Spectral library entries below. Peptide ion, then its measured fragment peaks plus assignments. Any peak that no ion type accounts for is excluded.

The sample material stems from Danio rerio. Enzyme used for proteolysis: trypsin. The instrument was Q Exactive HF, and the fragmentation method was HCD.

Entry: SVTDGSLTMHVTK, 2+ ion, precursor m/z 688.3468
129.102 43 y1-H2O
147.113 19 y1
159.113 100 a2
187.108 44 b2
248.161 23 y2
484.284 19 y4
595.302 23 y11++
716.373 21 y6
829.458 24 y7
973.504 26 y9
1088.541 24 y10
1189.580 39 y11
Conf.: confident, 99%

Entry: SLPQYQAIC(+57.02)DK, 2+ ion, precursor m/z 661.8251
129.103 34 y1-H2O
130.087 9 y1-NH3
136.076 18 Y immonium
147.113 21 y1
173.129 53 a2
198.125 13 PQ-CO internal
201.124 17 b2
211.145 9 LP internal
226.119 59 PQ internal
262.140 9 y2
422.172 24 y3
535.256 14 y4
553.254 27 y9-NH3++
561.766 100 y9++
588.276 9 y5-H2O
606.294 23 y5
734.348 16 y6
788.403 7 b7
897.416 73 y7
1008.452 12 y8-NH3
1025.469 12 y8
1122.531 34 y9
Conf.: confident, 99%

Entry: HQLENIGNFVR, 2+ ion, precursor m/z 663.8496
110.072 76 H immonium
120.082 21 F immonium
171.113 12 IG internal
175.120 21 y1
242.149 5 QL internal
244.092 4 EN internal
248.114 7 b2-H2O
249.098 23 b2-NH3
266.126 50 b2
361.199 13 b3-H2O
379.210 6 b3
508.253 6 b4
586.312 13 y10-H2O++
592.322 26 y5
622.299 5 b5
655.340 10 precursor-NH3++
705.402 7 y6
948.488 38 y8
1061.575 100 y9
1172.615 10 y10-NH3
1189.631 46 y10
Conf.: confident, 99%